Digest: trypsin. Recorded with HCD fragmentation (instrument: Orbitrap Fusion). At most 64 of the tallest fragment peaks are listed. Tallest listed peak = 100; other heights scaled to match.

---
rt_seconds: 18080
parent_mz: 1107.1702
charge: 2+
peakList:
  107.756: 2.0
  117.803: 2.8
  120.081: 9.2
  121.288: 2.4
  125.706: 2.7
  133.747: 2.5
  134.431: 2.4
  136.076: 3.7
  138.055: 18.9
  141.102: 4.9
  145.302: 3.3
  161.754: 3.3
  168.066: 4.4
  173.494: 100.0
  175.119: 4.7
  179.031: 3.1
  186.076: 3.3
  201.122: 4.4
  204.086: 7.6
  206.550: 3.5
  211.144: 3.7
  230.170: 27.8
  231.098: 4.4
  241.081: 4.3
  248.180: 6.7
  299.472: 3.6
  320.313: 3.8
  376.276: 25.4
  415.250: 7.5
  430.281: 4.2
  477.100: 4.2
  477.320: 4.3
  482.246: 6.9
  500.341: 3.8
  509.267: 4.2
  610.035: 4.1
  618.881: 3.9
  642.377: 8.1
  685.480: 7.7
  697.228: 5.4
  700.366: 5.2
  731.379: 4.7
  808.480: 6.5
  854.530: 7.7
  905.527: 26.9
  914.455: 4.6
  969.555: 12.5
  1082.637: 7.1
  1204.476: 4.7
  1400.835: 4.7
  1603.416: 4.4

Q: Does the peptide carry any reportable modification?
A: Yes, a TMT 6/10/11-plex tag on the N-terminus and a TMT 6/10/11-plex tag on K16.

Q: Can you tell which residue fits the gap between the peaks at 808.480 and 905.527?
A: The difference is 97.047, which corresponds to proline (P), residue mass 97.053.

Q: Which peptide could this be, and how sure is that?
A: [+229.1629]-ANINVLDLIIPPSFTK[+229.1629] (0.99)

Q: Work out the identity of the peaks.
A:
whole tag: 230.170
y6: 905.527
y1: 376.276
b7: 969.555
imm(F): 120.081
b4: 642.377
b6: 854.530
b2: 415.250
b8: 1082.637
y5: 808.480
y2: 477.320
a3: 500.341